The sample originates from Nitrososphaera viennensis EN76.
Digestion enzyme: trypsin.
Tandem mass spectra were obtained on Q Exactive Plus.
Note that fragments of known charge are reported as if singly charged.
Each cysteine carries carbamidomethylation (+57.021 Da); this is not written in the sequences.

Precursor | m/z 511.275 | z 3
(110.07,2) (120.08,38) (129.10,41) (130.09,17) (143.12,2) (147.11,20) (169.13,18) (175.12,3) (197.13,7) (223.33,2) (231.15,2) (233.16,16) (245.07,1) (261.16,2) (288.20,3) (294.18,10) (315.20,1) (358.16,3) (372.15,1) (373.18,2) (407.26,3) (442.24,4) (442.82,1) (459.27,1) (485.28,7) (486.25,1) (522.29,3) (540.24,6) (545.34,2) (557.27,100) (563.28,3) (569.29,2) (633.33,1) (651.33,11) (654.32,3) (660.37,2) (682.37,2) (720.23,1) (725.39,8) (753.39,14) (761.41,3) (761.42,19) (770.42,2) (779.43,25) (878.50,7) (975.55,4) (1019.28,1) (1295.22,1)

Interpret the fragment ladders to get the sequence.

With a charge of 3+, the precursor at m/z 511.275 amounts to 1530.803 Da as a neutral molecule.

y ladder as read from the C-terminus, with water plus a proton (19.018) as the base:
y1 147.11: +128.09 = K
y2 294.18: +147.07 = F
y3 407.26: +113.08 = L/I
y4 522.29: +115.03 = D
y5 651.33: +129.04 = E
y6 779.43: +128.10 = K
y7 878.50: +99.07 = V
y8 975.55: +97.05 = P
Subtracting the last y ion from MH+: 556.26 = a gap, not read here

Here is the b series, read from the N-terminus and starting from a proton (1.007):
b? 442.24: +441.23 = a gap, not read here
b? 557.27: +115.03 = D
b? 654.32: +97.05 = P
b? 753.39: +99.07 = V

So far the sequence reads [441.23 Da]DPVKEDLFK, with masses in place of the unread parts. L is written for L/I.

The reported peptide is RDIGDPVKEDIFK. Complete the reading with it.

441.23: RDIG, 441.234 by calculation
Calculated mass 1530.804 Da; observed 1530.803 Da.

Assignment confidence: near certain, 99%
Interpreted peaks: 557.27 b5 | 129.10 y1-H2O | 120.08 Imm-F | 779.43 y6 | 147.11 y1 | 761.42 y6-H2O | 169.13 PV-CO internal | 130.09 y1-NH3 | 233.16 IF-CO internal | 753.39 b7 | 651.33 y5 | 294.18 y2 | 725.39 a7 | 878.50 y7 | 197.13 PV internal | 540.24 b5-NH3 | 975.55 y8 | 442.24 b4 | 654.32 b6 | 522.29 y4 | 407.26 y3 | 563.28 b10++ | 358.16 EDI internal | 682.37 PVKEDI internal | 261.16 IF internal | 569.29 PVKED internal | 633.33 y5-H2O | 245.07 ED internal | 486.25 KEDI internal